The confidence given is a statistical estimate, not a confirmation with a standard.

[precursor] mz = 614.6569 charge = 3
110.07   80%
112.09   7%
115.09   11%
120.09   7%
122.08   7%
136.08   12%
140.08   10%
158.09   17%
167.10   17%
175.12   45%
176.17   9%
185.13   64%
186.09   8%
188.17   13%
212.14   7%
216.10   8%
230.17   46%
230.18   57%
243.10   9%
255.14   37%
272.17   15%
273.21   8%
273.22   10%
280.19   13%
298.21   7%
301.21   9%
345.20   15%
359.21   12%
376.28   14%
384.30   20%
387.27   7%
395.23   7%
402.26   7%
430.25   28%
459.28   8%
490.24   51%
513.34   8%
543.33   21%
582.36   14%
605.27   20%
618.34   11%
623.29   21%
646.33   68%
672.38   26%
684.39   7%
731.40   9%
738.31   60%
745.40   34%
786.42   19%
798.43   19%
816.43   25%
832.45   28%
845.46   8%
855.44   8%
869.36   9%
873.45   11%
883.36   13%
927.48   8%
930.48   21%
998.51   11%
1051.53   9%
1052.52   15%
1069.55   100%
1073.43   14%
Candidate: [TMT6plex]-EALENSHTNTEVLR
Conf.: 99%
Modifications: a TMT 6/10/11-plex tag on the N-terminus
Error: +0.4 ppm
Bonds covered: 10 of 13
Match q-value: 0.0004
Species: Homo sapiens
Observed mass: 1840.949 Da
Residues the ladder does not order: N9-E11, V12-L13
Annotation:
110.07 → imm. H
112.09 → imm. R-NH3
158.09 → y1-NH3+
175.12 → y1+
230.17 → whole tag
359.21 → b1+
387.27 → y3+
402.26 → a2+
430.25 → b2+
543.33 → b3+
672.38 → b4+
731.40 → y6+
786.42 → b5+
832.45 → y7+
845.46 → a6+
855.44 → b6-H2O+
873.45 → b6+
Looks chimeric with: [TMT6plex]-DYDDMSPR/2 at m/z 614.28, with y2+ 272.17, y4+ 490.24, y5+ 605.27, b3+ 623.29, b4+ 738.31, b5+ 869.36, y7+ 883.36

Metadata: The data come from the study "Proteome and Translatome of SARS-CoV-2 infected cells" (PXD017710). The biological source of the sample is Homo sapiens. Recorded for this sample: run type: fraction series; material: cells; fraction: 1. Cleavage enzyme: trypsin. The mass spectrometer used was Q Exactive HF, with HCD as the fragmentation method.